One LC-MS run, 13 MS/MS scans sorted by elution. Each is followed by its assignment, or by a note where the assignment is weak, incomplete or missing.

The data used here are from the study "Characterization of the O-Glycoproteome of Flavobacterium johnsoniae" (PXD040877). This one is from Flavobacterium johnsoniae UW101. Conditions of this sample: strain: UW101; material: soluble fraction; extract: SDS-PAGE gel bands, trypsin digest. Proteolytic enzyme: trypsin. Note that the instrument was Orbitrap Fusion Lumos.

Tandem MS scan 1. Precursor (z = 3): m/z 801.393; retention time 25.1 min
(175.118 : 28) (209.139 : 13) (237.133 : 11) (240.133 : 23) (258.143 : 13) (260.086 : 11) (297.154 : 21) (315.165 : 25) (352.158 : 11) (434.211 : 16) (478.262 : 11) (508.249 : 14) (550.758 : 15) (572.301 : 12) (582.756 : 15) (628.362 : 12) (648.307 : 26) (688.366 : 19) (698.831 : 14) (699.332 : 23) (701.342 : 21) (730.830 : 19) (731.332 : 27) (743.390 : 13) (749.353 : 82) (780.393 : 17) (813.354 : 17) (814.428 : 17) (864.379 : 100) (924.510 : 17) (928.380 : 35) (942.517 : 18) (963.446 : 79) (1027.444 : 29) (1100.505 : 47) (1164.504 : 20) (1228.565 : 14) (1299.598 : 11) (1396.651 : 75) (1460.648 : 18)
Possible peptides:
* KADGSLEKLPAQHVDTGM(ox)GFER	90%
Theoretical neutral mass: 2401.1696 Da
Bond coverage: 10 of 21
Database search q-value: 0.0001
Organism: Flavobacterium johnsoniae
Fragment assignments: 175.118 y(1) | 240.133 int GSL-H2O | 258.143 int GSL | 260.086 int DGS | 297.154 b(3)-H2O | 315.165 b(3) | 352.158 int HVD | 434.211 int PAQH | 508.249 y(4) | 550.758 y(10)-CH4SO 2+ | 572.301 b(6) | 582.756 y(10) 2+ | 648.307 y(6)-CH4SO | 688.366 b(13) 2+ | 698.831 y(13)-CH4SO 2+ | 699.332 y(13)-CH4SO 2+ isotope | 701.342 b(7) | 730.830 y(13) 2+ | 731.332 y(13) 2+ isotope | 749.353 y(7)-CH4SO | 813.354 y(7) | 864.379 y(8)-CH4SO | 924.510 b(9)-H2O | 928.380 y(8) | 942.517 b(9) | 963.446 y(9)-CH4SO | 1027.444 y(9) | 1100.505 y(10)-CH4SO | 1164.504 y(10) | 1228.565 y(11)-CH4SO | 1299.598 y(12)-CH4SO | 1396.651 y(13)-CH4SO | 1460.648 y(13)

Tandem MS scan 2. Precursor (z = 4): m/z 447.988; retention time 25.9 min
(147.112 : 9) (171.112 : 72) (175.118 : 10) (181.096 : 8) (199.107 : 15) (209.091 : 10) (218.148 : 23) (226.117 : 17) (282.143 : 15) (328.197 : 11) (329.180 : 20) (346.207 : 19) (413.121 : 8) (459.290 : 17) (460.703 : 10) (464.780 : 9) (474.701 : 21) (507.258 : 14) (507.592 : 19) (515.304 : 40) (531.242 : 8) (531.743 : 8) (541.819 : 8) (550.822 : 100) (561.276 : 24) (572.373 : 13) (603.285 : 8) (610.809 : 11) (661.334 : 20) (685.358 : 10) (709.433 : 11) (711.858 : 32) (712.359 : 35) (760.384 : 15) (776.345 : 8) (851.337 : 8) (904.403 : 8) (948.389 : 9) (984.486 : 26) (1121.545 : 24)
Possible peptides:
* VAVPTTVHC(cam)DHLIQAK	99%
Theoretical neutral mass: 1787.9352 Da
Bond coverage: 13 of 15
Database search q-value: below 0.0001
Organism: Flavobacterium johnsoniae
Fragment assignments: 147.112 y(1) | 171.112 b(2) | 181.096 int PT-H2O | 199.107 int PT | 218.148 y(2) | 328.197 y(3)-H2O | 329.180 y(3)-NH3 | 346.207 y(3) | 413.121 int HC(cam)D | 459.290 y(4) | 507.258 y(13) 3+ | 507.592 y(13) 3+ isotope | 561.276 y(9) 2+ | 572.373 y(5) | 610.809 y(10) 2+ | 661.334 y(11) 2+ | 709.433 y(6) | 711.858 y(12) 2+ | 712.359 y(12) 2+ isotope | 760.384 y(13) 2+ | 984.486 y(8) | 1121.545 y(9)

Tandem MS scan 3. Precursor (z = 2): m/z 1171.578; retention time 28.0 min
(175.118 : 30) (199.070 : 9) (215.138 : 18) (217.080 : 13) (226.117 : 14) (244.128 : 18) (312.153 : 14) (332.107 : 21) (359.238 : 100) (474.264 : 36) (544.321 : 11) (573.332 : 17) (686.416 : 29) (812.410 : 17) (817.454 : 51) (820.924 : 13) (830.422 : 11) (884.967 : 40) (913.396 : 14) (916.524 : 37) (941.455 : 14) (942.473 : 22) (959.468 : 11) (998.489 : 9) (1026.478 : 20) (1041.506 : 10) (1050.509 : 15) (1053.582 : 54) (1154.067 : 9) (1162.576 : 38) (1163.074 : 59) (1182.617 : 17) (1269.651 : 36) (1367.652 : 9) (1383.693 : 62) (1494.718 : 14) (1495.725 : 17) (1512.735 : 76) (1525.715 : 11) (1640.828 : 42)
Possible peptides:
* ELSEDKKENSEHVMLVDLAR	99%
Theoretical neutral mass: 2341.1584 Da
Bond coverage: 16 of 19
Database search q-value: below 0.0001
Organism: Flavobacterium johnsoniae
Fragment assignments: 175.118 y(1) | 199.070 int SE-H2O | 215.138 a(2) | 217.080 int SE | 244.128 int DK | 312.153 b(3)-H2O | 332.107 int SED | 359.238 y(3) | 474.264 y(4) | 573.332 y(5) | 686.416 y(6) | 812.410 b(7)-H2O | 817.454 y(7) | 820.924 y(14) 2+ | 830.422 b(7) | 884.967 y(15) 2+ | 916.524 y(8) | 941.455 b(8)-H2O | 942.473 y(16) 2+ | 959.468 b(8) | 998.489 y(17)-NH3 2+ | 1041.506 y(18)-H2O 2+ | 1050.509 y(18) 2+ | 1053.582 y(9) | 1162.576 prec-H2O 2+ | 1163.074 prec-NH3 2+ | 1182.617 y(10) | 1269.651 y(11) | 1383.693 y(12) | 1494.718 y(13)-H2O | 1495.725 y(13)-NH3 | 1512.735 y(13) | 1525.715 b(13) | 1640.828 y(14)

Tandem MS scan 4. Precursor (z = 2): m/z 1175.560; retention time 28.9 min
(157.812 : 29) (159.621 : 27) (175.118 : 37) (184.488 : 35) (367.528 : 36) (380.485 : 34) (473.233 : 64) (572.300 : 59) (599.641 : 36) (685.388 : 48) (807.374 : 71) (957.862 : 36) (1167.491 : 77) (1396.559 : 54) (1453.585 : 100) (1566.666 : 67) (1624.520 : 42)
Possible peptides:
* ATGKDVIVIGGGDTGSDC(cam)IGTSNR	90%
Theoretical neutral mass: 2349.1231 Da
Bond coverage: 9 of 23
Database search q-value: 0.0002
Organism: Flavobacterium johnsoniae
Fragment assignments: 175.118 y(1) | 473.233 b(5) | 572.300 b(6) | 685.388 b(7) | 807.374 y(7) | 1167.491 y(11) | 1396.559 y(14) | 1453.585 y(15) | 1566.666 y(16)

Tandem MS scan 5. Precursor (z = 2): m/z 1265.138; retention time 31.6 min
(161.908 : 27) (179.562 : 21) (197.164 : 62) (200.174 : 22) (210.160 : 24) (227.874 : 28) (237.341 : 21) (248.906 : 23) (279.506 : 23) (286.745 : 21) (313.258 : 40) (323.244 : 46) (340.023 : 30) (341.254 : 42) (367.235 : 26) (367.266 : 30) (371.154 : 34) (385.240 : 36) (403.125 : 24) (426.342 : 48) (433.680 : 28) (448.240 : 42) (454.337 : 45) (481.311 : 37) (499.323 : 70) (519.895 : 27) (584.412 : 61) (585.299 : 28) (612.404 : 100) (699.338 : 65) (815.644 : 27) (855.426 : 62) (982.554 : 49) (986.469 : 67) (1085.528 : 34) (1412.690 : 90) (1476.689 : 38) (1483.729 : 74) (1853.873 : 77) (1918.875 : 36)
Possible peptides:
* KVIISAPSADAPM(ox)FVMGVNHETAK	90%
Theoretical neutral mass: 2528.2767 Da
Bond coverage: 11 of 23
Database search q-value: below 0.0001
Organism: Flavobacterium johnsoniae
Fragment assignments: 200.174 a(2) | 210.160 b(2)-H2O | 313.258 a(3) | 323.244 b(3)-H2O | 341.254 b(3) | 371.154 int PSAD | 385.240 int IISA | 426.342 a(4) | 448.240 y(4) | 454.337 b(4) | 584.412 a(6) | 585.299 y(5) | 612.404 b(6) | 699.338 y(6) | 855.426 y(8) | 982.554 b(10) | 986.469 y(9) | 1085.528 y(10) | 1412.690 y(13)-CH4SO | 1476.689 y(13) | 1483.729 y(14)-CH4SO | 1853.873 y(18)-CH4SO

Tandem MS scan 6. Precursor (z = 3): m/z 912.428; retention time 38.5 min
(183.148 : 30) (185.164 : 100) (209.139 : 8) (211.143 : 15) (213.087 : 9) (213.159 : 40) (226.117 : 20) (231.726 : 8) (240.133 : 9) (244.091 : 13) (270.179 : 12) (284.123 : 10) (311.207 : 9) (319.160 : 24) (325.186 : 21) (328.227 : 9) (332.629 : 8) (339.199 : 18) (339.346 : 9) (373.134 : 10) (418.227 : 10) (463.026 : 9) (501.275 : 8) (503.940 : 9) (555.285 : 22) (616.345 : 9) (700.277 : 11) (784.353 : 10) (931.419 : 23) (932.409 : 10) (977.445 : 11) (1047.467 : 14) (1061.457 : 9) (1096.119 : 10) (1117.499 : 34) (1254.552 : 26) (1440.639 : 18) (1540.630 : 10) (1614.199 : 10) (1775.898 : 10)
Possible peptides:
* VIGSVGEPINEEAWHWFNDHVGDK	90%
Theoretical neutral mass: 2734.2776 Da
Bond coverage: 11 of 23
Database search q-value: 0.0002
Organism: Flavobacterium johnsoniae
Fragment assignments: 183.148 int PI-CO | 185.164 a(2) | 211.143 int PI | 213.159 b(2) | 244.091 int NE | 270.179 b(3) | 284.123 int GEP | 319.160 y(3) | 325.186 int PIN | 339.199 b(4)-H2O | 373.134 int NEE | 418.227 y(4) | 555.285 y(5) | 784.353 y(7) | 931.419 y(8) | 1047.467 y(17) 2+ | 1117.499 y(9) | 1254.552 y(10) | 1440.639 y(11)

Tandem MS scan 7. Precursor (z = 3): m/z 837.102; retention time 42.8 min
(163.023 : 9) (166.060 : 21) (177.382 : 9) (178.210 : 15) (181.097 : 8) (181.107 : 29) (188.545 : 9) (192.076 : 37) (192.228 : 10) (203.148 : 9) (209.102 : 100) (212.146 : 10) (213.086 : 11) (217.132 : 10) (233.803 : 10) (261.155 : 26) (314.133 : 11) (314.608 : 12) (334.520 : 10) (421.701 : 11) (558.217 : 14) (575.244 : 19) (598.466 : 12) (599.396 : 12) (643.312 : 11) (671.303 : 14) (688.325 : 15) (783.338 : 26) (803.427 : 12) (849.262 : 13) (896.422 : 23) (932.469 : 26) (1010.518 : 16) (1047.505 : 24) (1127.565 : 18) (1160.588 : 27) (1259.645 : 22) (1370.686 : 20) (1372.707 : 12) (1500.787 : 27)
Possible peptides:
* AHPDTFNILLQVLDEGRLTDNK	90%
Theoretical neutral mass: 2508.2973 Da
Bond coverage: 10 of 21
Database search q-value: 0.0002
Organism: Flavobacterium johnsoniae
Fragment assignments: 181.107 a(2) | 209.102 b(2) | 213.086 int PD | 261.155 y(2) | 314.133 int PDT | 575.244 int PDTFN | 688.325 int PDTFNI | 783.338 b(7) | 803.427 y(7) | 896.422 b(8) | 932.469 y(8) | 1047.505 y(9) | 1160.588 y(10) | 1259.645 y(11) | 1370.686 y(12)-NH3 | 1500.787 y(13)

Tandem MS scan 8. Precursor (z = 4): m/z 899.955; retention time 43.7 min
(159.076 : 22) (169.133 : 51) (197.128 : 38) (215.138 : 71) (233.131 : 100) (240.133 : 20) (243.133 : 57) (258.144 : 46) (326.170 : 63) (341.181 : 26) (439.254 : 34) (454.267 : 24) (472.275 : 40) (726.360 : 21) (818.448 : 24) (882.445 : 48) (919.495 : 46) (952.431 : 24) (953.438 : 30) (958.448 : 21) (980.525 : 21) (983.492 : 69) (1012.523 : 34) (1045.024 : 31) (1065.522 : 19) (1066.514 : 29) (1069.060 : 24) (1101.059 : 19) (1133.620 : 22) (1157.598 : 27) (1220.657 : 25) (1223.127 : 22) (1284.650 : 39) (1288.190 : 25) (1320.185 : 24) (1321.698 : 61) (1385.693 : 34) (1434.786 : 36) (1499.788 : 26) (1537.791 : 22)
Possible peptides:
* IETGVANTGDPVEIIGM(ox)GAEKLTSTITGVEM(ox)FRK	90%
Theoretical neutral mass: 3595.8114 Da
Bond coverage: 9 of 33
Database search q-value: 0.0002
Organism: Flavobacterium johnsoniae
Fragment assignments: 215.138 a(2) | 240.133 int TGV-H2O | 243.133 b(2) | 258.144 int TGV | 326.170 b(3)-H2O | 439.254 int PVEI | 472.275 int EKLT | 726.360 y(5) | 818.448 y(7)-CH4SO | 882.445 y(7) | 919.495 y(8)-CH4SO | 958.448 b(10) | 983.492 y(8) | 1069.060 y(20)-CH4SO 2+ | 1101.059 y(20) 2+ | 1133.620 y(10)-CH4SO | 1157.598 y(21) 2+ | 1220.657 y(11)-CH4SO | 1284.650 y(11) | 1288.190 y(24)-CH4SO 2+ | 1320.185 y(24) 2+ | 1321.698 y(12)-CH4SO | 1385.693 y(12) | 1434.786 y(13)-CH4SO

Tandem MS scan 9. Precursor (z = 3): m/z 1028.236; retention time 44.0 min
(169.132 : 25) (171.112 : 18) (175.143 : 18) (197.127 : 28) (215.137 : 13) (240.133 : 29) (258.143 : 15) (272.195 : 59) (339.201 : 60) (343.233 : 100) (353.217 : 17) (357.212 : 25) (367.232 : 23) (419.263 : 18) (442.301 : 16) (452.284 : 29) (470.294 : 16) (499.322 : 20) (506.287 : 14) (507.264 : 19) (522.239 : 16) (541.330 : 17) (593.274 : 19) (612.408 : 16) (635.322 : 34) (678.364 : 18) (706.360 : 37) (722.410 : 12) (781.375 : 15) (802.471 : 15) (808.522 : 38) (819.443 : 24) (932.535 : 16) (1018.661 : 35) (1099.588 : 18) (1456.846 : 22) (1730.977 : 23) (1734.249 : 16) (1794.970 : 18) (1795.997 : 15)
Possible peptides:
* GISVIIAGAGGAAHLPGMVASM(ox)SPLPVIGVPVK	60%
* GISVIIAGAGGAAHLPGM(ox)VASMSPLPVIGVPVK	30%
Positional isomers that this scan does not fully resolve.
Organism: Flavobacterium johnsoniae
Fragment assignments (top candidate): 169.132 int PV-CO | 171.112 b(2) | 197.127 int PV | 240.133 b(3)-H2O | 258.143 b(3) | 339.201 b(4)-H2O | 343.233 y(3) | 353.217 int GVPV | 357.212 b(4) | 367.232 int PVIG | 442.301 y(4) | 452.284 b(5)-H2O | 470.294 b(5) | 499.322 y(5) | 612.408 y(6) | 808.522 y(8) | 1018.661 y(10) | 1730.977 y(18)-CH4SO | 1794.970 y(18)

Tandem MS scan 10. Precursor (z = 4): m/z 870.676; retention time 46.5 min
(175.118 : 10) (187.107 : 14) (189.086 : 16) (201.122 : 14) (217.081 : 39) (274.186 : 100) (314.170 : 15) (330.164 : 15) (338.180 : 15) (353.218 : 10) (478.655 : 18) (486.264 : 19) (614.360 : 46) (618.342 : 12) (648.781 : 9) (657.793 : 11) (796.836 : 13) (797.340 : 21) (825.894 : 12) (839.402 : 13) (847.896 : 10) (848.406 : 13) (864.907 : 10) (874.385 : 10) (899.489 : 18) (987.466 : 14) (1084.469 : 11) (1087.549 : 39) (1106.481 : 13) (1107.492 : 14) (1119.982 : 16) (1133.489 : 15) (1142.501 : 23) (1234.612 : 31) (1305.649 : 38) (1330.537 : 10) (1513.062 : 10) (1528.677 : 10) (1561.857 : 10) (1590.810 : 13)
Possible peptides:
* AKHQDM(ox)FLM(ox)EDVDVVVATIAFGMGIDKPDVR	90%
Theoretical neutral mass: 3478.6935 Da
Bond coverage: 12 of 30
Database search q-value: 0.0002
Organism: Flavobacterium johnsoniae
Fragment assignments: 175.118 y(1) | 274.186 y(2) | 314.170 int VDV | 486.264 y(4) | 614.360 y(5) | 796.836 b(13) 2+ | 797.340 b(13) 2+ isotope | 874.385 b(7) | 899.489 y(8) | 987.466 b(8) | 1087.549 y(10) | 1234.612 y(11) | 1305.649 y(12) | 1590.810 y(15)

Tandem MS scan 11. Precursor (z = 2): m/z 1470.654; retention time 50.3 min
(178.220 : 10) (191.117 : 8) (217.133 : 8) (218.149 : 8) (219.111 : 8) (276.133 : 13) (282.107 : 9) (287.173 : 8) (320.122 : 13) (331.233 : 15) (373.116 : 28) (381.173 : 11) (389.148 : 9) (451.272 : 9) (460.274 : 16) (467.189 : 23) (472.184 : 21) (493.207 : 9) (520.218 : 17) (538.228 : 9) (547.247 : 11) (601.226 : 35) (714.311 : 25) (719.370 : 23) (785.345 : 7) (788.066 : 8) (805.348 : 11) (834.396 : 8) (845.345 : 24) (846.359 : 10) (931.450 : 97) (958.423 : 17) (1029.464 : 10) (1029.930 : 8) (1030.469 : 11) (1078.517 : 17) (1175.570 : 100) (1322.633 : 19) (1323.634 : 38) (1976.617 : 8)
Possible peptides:
* AFGFDLNGASM(ox)ASDAFFPFPDC(cam)VELAK	90%
Theoretical neutral mass: 2939.3146 Da
Bond coverage: 12 of 26
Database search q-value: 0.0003
Organism: Flavobacterium johnsoniae
Fragment assignments: 191.117 a(2) | 218.149 y(2) | 219.111 b(2) | 276.133 b(3) | 320.122 int GFD | 331.233 y(3) | 373.116 int PDC(cam) | 389.148 int C(cam)VE | 460.274 y(4) | 467.189 int FGFD | 472.184 int PDC(cam)V | 520.218 b(5)-H2O | 538.228 b(5) | 601.226 int PDC(cam)VE | 714.311 int PDC(cam)VEL | 719.370 y(6) | 805.348 b(8)-NH3 | 834.396 y(7) | 931.450 y(8) | 1078.517 y(9) | 1175.570 y(10) | 1322.633 y(11)

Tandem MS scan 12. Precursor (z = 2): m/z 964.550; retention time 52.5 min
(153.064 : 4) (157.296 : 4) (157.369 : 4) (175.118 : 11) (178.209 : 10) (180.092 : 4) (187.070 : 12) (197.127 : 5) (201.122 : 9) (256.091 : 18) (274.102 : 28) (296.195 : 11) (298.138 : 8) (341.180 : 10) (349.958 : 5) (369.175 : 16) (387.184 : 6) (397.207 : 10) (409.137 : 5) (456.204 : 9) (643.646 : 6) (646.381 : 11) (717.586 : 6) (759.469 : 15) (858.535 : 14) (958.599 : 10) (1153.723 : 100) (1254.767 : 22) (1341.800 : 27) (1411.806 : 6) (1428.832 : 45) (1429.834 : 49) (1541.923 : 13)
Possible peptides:
* GESLLSSTPVVVLSTILGR	99%
Theoretical neutral mass: 1927.0990 Da
Bond coverage: 11 of 18
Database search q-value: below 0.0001
Organism: Flavobacterium johnsoniae
Fragment assignments: 175.118 y(1) | 187.070 b(2) | 197.127 int PV | 201.122 int SL | 256.091 b(3)-H2O | 274.102 b(3) | 296.195 int PVV | 369.175 b(4)-H2O | 387.184 b(4) | 646.381 y(6) | 759.469 y(7) | 858.535 y(8) | 1153.723 y(11) | 1254.767 y(12) | 1341.800 y(13) | 1411.806 y(14)-NH3 | 1428.832 y(14) | 1429.834 y(14) isotope | 1541.923 y(15)

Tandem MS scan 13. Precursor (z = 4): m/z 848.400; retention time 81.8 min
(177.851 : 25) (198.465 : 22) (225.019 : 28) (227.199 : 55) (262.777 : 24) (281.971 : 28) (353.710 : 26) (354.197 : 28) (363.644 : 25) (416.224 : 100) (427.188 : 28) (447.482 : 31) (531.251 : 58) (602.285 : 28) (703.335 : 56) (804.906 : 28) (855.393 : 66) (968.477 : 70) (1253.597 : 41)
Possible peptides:
* VIHDNFEIVEGLM(ox)TTVHATTSTQM(ox)TADGPSR	60%
Fragment assignments: 416.224 y(4) | 531.251 y(5) | 602.285 y(6) | 703.335 y(7) | 855.393 b(7) | 968.477 b(8) | 1253.597 b(11)